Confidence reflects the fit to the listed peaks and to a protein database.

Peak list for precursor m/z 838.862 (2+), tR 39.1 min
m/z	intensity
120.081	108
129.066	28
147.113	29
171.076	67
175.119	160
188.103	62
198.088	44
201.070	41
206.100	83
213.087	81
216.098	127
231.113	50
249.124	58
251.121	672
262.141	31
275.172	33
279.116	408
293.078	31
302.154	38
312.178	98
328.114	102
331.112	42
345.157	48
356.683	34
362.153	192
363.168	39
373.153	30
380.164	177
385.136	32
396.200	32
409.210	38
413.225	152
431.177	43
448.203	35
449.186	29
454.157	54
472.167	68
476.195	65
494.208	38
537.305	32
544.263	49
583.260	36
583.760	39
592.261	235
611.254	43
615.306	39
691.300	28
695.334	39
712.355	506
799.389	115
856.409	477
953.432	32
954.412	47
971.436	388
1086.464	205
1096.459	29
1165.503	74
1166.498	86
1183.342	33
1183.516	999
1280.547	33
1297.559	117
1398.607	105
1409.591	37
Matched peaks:
- y1+, 175.119
- y2+, 312.178
- y3+, 413.225
- y4+, 544.263
- y5+, 615.306
- y6+, 712.355
- y7+, 799.389
- y8+, 856.409
- y9+, 971.436
- y10+, 1086.464
- y11+, 1183.516
- y11++, 592.261
- y12+, 1297.559
- y13+, 1398.607
- b2+, 279.116
- b3+, 380.164
- b4+, 494.208
- y3-NH3+, 396.200
- y6-NH3+, 695.334
- y9-H2O+, 953.432
- y9-NH3+, 954.412
- y11-H2O+, 1165.503
- y11-NH3+, 1166.498
- y11-H2O++, 583.260
- y13-NH3++, 691.300
- b3-H2O+, 362.153
- b4-H2O+, 476.195
- a2+, 251.121
- int(TN-CO), 188.103
- int(TN-H2O), 198.088
- int(PD), 213.087
- int(TN), 216.098
- int(FT-H2O), 231.113
- int(FT), 249.124
- int(PDN[Deamidated]), 328.114
- int(FTN-H2O), 345.157
- int(FTN), 363.168
- int(PDN[Deamidated]G), 385.136
- int(PDN[Deamidated]GS), 472.167
- imm(F), 120.081
- y11-H2O++ M+1, 583.760
Proposed peptide: MFTNPDN[Deamidated]GSPAMTHR - 99%
Mods: deamidation on N7
Formula: C69H105N21O24S2
Explained intensity: 88%
Protein's organism: Homo sapiens
Measured neutral mass: 1675.709 Da
Residues the ladder does not order: M1-F2

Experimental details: The sample was prepared from Homo sapiens. Conditions of this sample: clinical group: histologically normal; time: adult; material: frontal cortex; extract: basic reversed-phase peptide fractionation; method: basic reversed-phase fractionation, LTQ Orbitrap Elite; fraction: 06. Enzymatic digestion was performed using trypsin. Method used for fragmentation: HCD.